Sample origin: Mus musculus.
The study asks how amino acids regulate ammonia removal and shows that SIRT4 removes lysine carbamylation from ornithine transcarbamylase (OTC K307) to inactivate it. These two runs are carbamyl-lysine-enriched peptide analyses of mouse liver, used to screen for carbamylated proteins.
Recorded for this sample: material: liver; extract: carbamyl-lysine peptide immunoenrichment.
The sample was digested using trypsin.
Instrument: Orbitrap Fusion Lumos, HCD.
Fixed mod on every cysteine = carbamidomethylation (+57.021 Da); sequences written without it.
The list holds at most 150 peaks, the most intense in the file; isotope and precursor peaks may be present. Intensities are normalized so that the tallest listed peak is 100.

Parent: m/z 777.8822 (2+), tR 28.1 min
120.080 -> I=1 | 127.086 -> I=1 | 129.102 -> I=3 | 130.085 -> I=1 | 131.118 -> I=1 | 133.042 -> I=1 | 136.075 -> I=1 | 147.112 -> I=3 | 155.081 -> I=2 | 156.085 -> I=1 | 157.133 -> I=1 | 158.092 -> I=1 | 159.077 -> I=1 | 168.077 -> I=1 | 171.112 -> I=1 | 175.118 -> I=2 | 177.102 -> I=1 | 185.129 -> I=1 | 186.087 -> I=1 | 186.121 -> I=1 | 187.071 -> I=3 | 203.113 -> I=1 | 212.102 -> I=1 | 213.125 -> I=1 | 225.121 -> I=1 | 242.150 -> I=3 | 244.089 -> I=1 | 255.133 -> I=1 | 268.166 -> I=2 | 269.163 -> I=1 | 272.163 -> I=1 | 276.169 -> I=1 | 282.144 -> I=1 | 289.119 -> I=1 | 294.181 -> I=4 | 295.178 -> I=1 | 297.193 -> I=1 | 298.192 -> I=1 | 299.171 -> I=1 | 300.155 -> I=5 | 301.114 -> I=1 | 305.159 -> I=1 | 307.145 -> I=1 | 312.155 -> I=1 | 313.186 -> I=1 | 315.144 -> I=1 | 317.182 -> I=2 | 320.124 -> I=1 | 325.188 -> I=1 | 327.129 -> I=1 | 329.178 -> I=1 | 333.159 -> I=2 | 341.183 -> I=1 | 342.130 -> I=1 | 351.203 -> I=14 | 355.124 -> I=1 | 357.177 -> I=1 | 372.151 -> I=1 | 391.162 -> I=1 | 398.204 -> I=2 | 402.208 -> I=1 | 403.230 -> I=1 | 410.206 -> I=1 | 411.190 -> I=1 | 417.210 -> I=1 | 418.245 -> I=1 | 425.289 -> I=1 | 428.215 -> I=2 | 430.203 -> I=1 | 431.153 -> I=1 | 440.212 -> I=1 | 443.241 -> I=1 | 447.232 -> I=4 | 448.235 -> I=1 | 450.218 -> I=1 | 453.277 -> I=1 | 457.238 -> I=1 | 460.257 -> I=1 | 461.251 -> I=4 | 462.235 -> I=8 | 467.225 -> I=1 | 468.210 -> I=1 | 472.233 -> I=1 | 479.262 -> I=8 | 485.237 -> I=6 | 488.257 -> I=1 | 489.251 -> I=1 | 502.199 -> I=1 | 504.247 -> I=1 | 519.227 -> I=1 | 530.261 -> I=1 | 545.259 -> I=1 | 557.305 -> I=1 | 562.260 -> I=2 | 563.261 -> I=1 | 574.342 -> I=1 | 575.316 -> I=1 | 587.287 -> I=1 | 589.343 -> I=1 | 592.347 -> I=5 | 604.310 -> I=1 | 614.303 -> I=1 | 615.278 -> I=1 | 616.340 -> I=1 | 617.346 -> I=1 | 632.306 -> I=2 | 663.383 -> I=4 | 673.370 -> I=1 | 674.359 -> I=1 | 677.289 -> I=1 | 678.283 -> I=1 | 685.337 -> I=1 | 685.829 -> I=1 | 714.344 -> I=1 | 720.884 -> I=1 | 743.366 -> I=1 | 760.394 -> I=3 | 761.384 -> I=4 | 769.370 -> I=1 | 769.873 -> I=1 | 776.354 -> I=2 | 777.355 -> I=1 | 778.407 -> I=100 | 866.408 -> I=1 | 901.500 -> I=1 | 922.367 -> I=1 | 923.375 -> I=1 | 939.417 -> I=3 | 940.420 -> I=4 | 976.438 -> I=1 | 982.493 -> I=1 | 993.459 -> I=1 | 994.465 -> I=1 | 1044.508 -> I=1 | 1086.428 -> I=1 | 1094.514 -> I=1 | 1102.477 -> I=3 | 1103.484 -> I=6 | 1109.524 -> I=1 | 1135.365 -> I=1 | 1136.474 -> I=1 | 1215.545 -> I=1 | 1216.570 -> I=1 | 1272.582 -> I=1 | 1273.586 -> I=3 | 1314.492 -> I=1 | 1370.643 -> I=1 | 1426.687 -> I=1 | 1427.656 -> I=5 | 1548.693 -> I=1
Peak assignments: 136.08 immonium Y; 158.09 y1-NH3; 175.12 y1; 186.12 b2; 276.17 y2; 425.29 a5; 430.20 y4-NH3; 447.23 y4; 448.24 y4 M+1; 453.28 b5; 488.26 b9-H2O^2; 562.26 y5; 563.26 y5 M+1; 616.34 b6; 617.35 b6 M+1; 677.29 y6; 761.38 b7-H2O; 769.37 parent-NH3^2; 769.87 parent-NH3^2 M+1; 939.42 y8; 940.42 y8 M+1; 1102.48 y9; 1215.55 y10; 1272.58 y11; 1426.69 y13
Plausible peptides: {"KGPGLYYVDDNGTR": "90%"}
Theoretical neutral mass: 1553.7474 Da | Precursor mass error: +1.6 ppm | Backbone bonds with an ion: 11 of 13 | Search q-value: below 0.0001 | Observed mass: 1553.750 Da | Order taken from the database: Y7-V8, N11-G12